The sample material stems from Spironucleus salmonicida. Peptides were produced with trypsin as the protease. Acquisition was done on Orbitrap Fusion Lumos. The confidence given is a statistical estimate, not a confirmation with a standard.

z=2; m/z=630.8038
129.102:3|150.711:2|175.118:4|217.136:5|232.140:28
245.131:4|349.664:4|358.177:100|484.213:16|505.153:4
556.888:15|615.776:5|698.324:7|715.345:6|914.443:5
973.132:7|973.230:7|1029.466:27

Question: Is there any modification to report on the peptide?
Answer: The answer is no.

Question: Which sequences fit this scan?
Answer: MLSVDPRDDGR (near certain)

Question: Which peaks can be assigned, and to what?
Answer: y1 at 175.118; a2 at 217.136; y2 at 232.140; b2 at 245.131; y6-NH3++ at 349.664; y6++ at 358.177; int DPRD at 484.213; y6-NH3 at 698.324; y6 at 715.345; b8 at 914.443; b9 at 1029.466

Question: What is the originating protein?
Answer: Dpy-30 motif-containing protein (SS50377_16446, V6LSQ8), residues 496 to 506.